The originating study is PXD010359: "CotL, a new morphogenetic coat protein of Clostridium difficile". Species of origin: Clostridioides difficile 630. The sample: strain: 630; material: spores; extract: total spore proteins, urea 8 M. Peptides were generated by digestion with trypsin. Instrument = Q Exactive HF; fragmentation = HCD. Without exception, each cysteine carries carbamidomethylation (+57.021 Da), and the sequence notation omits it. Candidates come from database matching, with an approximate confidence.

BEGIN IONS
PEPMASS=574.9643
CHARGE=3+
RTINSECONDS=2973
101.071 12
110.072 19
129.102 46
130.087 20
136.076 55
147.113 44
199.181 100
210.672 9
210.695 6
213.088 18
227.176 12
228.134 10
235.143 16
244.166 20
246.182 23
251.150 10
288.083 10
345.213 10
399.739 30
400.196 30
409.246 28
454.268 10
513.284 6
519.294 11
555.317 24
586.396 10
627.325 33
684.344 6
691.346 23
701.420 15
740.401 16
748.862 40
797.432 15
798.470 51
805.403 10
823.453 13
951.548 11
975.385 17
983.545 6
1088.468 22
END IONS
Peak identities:
  147.113 y1
  246.182 y2
  409.246 y3
  823.453 y7
  951.548 y8
  691.346 y12^2
  748.862 y13^2
  805.403 y14^2
  227.176 b2
  129.102 y1-H2O
  130.087 y1-NH3
  199.181 a2
  288.083 int. DGD
  136.076 immonium Y
Candidate peptides:
1. LIDGDEEKDSVIYVK - high, 99%
PTMs: none; Molecular formula: C76H123N17O28; Monoisotopic mass: 1721.8723 Da; Intensity explained: 50%; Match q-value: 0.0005; Measured neutral mass: 1721.871 Da; Residues whose order the peaks leave open: G4-E7, D9-I12